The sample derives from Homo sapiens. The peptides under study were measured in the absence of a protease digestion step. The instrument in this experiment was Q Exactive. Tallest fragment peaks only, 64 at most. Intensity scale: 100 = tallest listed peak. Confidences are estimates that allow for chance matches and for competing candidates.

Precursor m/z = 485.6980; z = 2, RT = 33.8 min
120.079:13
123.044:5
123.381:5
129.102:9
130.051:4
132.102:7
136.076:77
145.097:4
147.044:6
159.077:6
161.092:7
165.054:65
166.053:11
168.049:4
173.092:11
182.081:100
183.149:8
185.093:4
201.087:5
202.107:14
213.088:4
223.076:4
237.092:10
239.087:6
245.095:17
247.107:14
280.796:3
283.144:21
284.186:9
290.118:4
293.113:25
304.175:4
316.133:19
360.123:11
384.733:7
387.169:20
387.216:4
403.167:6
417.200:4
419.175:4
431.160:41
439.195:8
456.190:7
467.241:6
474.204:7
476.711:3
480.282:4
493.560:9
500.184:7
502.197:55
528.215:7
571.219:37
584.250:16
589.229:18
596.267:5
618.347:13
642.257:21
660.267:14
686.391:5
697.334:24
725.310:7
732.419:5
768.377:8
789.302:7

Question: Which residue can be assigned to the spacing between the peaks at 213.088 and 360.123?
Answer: The gap is 147.035, which matches methionine (M) with oxidation, residue mass 147.035.

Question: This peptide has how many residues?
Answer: 9 residues.

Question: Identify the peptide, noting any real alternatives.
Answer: DPM(+15.99)AASAEY
Certainty: 99%

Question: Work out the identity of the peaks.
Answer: 136.076 imm. Y; 159.077 internal-AS; 173.092 internal-AE-CO; 182.081 y1+; 185.093 a2+; 201.087 internal-AE; 213.088 b2+; 245.095 internal-PM(+15.99); 290.118 internal-M(+15.99)AA; 293.113 y2-H2O+; 316.133 internal-PM(+15.99)A; 360.123 b3+; 387.169 internal-PM(+15.99)AA; 403.167 a4+; 431.160 b4+; 474.204 a5+; 502.197 b5+; 571.219 b6-H2O+; 589.229 b6+; 596.267 b7-CH4SO+; 642.257 b7-H2O+; 660.267 b7+; 725.310 b8-CH4SO+; 789.302 b8+